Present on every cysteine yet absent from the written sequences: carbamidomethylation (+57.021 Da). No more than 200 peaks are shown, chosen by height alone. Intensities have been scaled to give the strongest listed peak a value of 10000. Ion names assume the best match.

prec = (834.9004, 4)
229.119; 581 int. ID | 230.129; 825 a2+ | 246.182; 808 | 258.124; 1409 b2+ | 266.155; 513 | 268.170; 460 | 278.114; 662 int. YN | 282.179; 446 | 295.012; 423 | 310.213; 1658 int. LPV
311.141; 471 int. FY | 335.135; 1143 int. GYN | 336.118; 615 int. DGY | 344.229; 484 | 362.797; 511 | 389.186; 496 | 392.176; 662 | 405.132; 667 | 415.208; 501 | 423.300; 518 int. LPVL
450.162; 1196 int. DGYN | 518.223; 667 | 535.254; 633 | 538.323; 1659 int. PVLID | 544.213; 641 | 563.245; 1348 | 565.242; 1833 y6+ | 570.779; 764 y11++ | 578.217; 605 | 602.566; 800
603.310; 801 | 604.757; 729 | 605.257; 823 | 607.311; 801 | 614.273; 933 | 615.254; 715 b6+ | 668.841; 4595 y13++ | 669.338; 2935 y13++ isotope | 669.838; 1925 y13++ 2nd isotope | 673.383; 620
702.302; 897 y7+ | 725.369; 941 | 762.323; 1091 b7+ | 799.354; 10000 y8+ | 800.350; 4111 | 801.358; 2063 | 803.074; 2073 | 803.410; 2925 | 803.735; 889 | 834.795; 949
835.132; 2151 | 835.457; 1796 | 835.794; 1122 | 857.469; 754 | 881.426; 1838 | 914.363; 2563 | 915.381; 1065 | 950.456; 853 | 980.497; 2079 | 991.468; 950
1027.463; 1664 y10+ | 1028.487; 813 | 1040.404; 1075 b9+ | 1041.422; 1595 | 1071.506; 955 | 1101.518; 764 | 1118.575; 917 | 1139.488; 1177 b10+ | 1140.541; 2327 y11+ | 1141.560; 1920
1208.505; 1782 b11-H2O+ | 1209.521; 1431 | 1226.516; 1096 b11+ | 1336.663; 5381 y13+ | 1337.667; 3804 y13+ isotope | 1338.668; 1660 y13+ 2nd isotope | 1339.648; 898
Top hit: AWGGQDFYDVSLVDGYNLPVLIDPHGGSGCK
Certainty: probable
Mods: only the fixed ones | Elemental formula: C150H218N38O47S | Intensity explained: 51% | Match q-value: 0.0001 | Precursor neutral mass: 3335.572 Da | Stretches of unproven order: A1-W2, G3-D6, Y8-D9, L12-L18, P19-V20, I22-D23, G26-K31

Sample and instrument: The proteins underwent trypsin digestion. Frag. method: HCD.